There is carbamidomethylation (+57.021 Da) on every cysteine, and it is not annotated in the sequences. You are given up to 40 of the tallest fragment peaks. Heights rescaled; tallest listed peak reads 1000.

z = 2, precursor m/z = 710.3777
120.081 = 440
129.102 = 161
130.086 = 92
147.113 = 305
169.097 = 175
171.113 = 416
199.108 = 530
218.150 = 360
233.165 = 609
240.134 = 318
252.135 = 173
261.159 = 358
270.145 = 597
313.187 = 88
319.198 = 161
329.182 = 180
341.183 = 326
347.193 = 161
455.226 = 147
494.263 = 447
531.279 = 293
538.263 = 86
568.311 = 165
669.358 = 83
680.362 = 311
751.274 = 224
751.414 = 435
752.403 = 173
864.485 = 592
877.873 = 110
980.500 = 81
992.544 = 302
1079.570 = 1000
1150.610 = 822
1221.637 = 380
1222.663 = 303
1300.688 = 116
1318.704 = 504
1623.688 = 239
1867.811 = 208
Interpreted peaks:
1079.57	y10
1150.61	y11
270.15	b3
864.49	y8
199.11	b2
1318.70	y13
494.26	y4
120.08	immonium F
171.11	a2
218.15	y2
341.18	b4
240.13	int PAA
680.36	y6
147.11	y1
992.54	y9
329.18	y3-H2O
169.10	int PA
252.14	b3-H2O
568.31	int PAASQI
347.19	y3
129.10	y1-H2O
455.23	int PAASQ
1300.69	y13-H2O
130.09	y1-NH3
313.19	a4
538.26	b6-H2O
669.36	b7
Ranking: {"TPAASQIASVFEAK": "99%"}
Formula: C63H102N16O21; Monoisotopic mass: 1418.7405 Da; Bonds covered: 12 of 13; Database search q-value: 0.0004; From protein: Uncharacterized protein LOC113506337 isoform X1 (LOC113506337, A0A7E5WXF5); Protein positions: 451-464; Species: Trichoplusia ni; Neutral mass: 1418.741 Da; Order not fixed by the main ion series: S9-V10

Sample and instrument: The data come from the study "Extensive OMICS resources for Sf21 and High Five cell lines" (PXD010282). Species in the dataset: Spodoptera frugiperda and Trichoplusia ni. The sample: strain: High Five; material: cells; extract: tryptic peptides, high pH reversed-phase prefractionated; method: MaxQuant Andromeda peak list, HCD FTMS. Protein digestion was performed with trypsin. Fragments with a clear isotope pattern were recalculated as singly charged ions.